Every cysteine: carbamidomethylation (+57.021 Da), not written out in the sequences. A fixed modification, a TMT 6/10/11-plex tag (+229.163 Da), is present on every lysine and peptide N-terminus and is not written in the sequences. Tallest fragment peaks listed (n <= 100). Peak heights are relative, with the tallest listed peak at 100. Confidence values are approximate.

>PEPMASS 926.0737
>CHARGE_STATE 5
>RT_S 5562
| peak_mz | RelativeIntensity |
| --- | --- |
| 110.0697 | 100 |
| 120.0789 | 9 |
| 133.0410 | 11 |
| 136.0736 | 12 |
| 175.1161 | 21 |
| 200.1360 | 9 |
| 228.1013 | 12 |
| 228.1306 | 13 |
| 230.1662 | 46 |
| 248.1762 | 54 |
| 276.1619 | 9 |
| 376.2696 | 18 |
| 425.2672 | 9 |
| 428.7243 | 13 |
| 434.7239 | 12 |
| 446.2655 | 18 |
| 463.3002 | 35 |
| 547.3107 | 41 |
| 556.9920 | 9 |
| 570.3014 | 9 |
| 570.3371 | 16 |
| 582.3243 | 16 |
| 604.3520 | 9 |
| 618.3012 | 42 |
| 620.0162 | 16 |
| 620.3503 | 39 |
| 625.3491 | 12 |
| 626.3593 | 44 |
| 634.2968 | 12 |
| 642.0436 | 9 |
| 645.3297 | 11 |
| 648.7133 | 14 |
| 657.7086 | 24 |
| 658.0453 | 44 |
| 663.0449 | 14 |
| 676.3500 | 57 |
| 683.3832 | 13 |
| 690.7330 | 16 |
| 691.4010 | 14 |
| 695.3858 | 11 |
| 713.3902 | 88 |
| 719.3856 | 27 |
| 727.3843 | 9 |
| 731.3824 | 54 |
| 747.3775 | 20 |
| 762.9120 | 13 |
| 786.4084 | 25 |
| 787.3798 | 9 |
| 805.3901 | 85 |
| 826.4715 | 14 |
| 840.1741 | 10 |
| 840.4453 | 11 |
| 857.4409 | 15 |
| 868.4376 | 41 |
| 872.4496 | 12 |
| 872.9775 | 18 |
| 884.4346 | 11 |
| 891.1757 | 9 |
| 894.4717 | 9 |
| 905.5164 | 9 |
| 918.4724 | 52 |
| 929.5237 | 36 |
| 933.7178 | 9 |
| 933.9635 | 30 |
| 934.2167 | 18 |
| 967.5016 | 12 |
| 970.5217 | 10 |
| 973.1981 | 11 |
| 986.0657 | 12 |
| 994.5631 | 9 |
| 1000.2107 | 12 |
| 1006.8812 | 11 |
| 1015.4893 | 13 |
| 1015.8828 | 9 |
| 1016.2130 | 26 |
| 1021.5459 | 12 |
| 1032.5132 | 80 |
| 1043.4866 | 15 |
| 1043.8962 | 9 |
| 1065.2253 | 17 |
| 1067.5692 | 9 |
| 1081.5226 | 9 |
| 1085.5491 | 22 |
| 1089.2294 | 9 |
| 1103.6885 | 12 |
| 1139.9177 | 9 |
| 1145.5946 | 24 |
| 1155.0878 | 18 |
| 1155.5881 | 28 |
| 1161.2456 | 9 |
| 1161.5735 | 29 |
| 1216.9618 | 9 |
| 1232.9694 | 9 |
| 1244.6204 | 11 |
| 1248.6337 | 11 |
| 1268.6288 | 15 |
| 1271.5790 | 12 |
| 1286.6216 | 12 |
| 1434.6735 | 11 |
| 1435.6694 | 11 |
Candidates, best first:
1. QMELHPDKPPILLVAGKDDMEM(+15.99)CELNLEETGLTR - 50%
2. QMELHPDKPPILLVAGKDDM(+15.99)EMCELNLEETGLTR - 50%
Protein: Unconventional myosin-VI (Myo6, Q64331)
Protein positions: 1182-1215
Organism: Mus musculus
Annotation (top candidate): y1 at 175.1161; y2 at 276.1619; y4 at 446.2655; y5 at 547.3107; y6 at 676.3500; y7 at 805.3901; y8 at 918.4724; y9 at 1032.5132; y10 at 1145.5946; y12 at 1434.6735; b3 at 618.3012; b4 at 731.3824; b5 at 868.4376; b5++ at 434.7239; b8++ at 719.3856; b11++ at 872.9775; b11+++ at 582.3243; b12++ at 929.5237; b12+++ at 620.0162; b13++ at 986.0657; b13+++ at 657.7086; b14+++ at 690.7330; b21+++ at 1015.8828; b24+++ at 1161.2456; y7-H2O at 787.3798; y9-NH3 at 1015.4893; a5 at 840.4453; internal LN-CO at 200.1360; internal LN at 228.1306; internal PDK at 570.3371; internal GKDD at 645.3297; imm H at 110.0697; imm C(cam) at 133.0410; intact tag at 230.1662; b13+++ iso1 at 658.0453; b21+++ iso1 at 1016.2130; b24+++ iso1 at 1161.5735; y12 iso1 at 1435.6694

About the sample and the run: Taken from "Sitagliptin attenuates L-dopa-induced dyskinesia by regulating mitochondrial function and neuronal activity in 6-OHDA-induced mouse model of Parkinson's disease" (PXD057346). Taxon: Mus musculus. Recorded for this sample: run type: fraction series; material: striatum; mixed conditions: vehicle + L-dopa and sitagliptin + L-dopa; fraction: fraction 03. Proteins were digested with trypsin. Note that the data were acquired on Orbitrap Exploris 240 with HCD fragmentation.